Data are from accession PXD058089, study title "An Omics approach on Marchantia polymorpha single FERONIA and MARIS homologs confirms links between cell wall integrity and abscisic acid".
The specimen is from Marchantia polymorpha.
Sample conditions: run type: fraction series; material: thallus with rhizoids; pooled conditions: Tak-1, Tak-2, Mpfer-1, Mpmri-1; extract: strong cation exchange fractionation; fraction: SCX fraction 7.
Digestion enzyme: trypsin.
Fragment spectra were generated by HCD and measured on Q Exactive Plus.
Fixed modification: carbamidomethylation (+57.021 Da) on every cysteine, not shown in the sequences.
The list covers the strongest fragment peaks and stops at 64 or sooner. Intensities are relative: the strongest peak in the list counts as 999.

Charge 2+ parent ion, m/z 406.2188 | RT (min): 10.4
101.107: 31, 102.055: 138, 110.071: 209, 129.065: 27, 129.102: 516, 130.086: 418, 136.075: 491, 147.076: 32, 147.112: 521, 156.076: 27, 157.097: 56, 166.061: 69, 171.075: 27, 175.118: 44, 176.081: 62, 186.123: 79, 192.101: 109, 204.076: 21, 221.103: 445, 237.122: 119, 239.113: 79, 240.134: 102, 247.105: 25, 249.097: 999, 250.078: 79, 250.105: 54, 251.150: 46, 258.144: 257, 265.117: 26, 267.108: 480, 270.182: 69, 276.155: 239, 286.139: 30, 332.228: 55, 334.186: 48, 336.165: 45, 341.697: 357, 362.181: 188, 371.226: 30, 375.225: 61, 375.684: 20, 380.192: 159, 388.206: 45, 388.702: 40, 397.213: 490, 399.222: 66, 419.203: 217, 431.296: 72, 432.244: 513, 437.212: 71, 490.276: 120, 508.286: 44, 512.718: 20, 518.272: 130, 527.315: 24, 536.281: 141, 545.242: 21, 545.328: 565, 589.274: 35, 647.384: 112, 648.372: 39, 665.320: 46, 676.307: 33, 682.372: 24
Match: EHLGVEK
Probability: 99%
Modifications: none
Elemental formula: C35H58N10O12
Monoisotopic mass: 810.4236 Da
Error: -0.6 ppm
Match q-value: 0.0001
Observed mass: 810.423 Da
Residues whose order the peaks leave open: none
Ion assignments: y1 +K = 147.112; y2 +E = 276.155; y3 +V = 375.225; y4 +G = 432.244; y5 +L = 545.328; y6++ +H = 341.697; b2 +EH = 267.108; b3 +L = 380.192; b4 +G = 437.212; b5 +V = 536.281; b6 +E = 665.320; y1-H2O = 129.102; y1-NH3 = 130.086; y2-H2O = 258.144; y5-H2O = 527.315; b2-H2O = 249.097; b3-H2O = 362.181; b4-H2O = 419.203; b5-H2O = 518.272; a1 = 102.055; a2 = 239.113; a5 = 508.286; precursor-H2O++ = 397.213; int GV = 157.097; int HL = 251.150; int LGV = 270.182; int GVE = 286.139; int LGVE = 399.222; immonium K = 101.107; immonium H = 110.071